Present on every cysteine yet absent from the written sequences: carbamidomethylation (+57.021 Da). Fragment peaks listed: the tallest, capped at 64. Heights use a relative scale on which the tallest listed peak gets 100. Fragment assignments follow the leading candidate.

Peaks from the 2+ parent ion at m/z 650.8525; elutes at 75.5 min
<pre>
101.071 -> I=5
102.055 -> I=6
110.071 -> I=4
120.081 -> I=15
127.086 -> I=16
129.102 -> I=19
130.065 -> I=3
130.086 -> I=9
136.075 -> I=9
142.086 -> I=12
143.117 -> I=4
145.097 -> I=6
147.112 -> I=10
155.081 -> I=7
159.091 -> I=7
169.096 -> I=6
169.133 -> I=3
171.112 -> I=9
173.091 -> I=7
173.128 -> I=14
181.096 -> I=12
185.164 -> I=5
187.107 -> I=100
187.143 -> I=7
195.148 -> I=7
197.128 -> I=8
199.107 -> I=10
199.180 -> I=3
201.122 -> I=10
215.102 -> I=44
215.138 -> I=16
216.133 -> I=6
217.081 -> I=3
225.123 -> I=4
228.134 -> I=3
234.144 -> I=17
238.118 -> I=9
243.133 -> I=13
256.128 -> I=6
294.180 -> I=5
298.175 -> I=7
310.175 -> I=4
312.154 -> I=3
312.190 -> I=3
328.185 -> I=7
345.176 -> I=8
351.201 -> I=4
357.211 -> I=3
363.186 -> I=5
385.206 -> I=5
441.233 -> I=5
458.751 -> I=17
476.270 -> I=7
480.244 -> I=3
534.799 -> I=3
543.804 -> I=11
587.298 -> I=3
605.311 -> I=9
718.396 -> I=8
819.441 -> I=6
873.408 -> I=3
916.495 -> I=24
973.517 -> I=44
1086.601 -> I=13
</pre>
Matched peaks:
147.112 y1 +K
234.144 y2 +S
363.186 y3 +E
476.270 y4 +L
605.311 y5 +E
718.396 y6 +L
819.441 y7 +T
916.495 y8 +P
458.751 y8^2+
973.517 y9 +G
1086.601 y10 +L
543.804 y10^2+
215.102 b2 +DV
328.185 b3 +L
385.206 b4 +G
129.102 y1-H2O
130.086 y1-NH3
216.133 y2-H2O
345.176 y3-H2O
587.298 y5-H2O
534.799 y10-H2O^2+
310.175 b3-H2O
187.107 a2
357.211 a4
127.086 internal GP-CO
143.117 internal LG-CO
155.081 internal GP
171.112 internal LG
181.096 internal PT-H2O
187.143 internal TL-CO
197.128 internal TL-H2O
199.107 internal PT
215.138 internal TL
217.081 internal ES
225.123 internal LE-H2O
238.118 internal GPT-H2O
243.133 internal LE
256.128 internal GPT
294.180 internal PTL-H2O
312.190 internal PTL
441.233 internal PTLE
102.055 imm(E)
Best hit: DVLGPTLELESK, secure, 99%
Theoretical neutral mass: 1299.6922 Da
Explained intensity: 79%
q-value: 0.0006
From protein: Bm12994 (Bm12994, A0A0I9NC26)
Order taken from the database: D1-V2

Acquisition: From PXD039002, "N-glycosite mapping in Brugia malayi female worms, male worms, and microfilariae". The sample analysed here came from Brugia malayi. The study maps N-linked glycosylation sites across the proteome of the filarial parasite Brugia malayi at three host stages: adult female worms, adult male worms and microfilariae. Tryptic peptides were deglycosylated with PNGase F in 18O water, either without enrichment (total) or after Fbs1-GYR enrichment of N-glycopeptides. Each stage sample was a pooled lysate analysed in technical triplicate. Conditions of this sample: material: microfilariae; time: microfilariae; treatment: PNGase F deglycosylation in 18O water; extract: total tryptic peptides (no enrichment). The peptides come from proteins digested with trypsin. MS2 spectra: HCD, acquired on Q Exactive.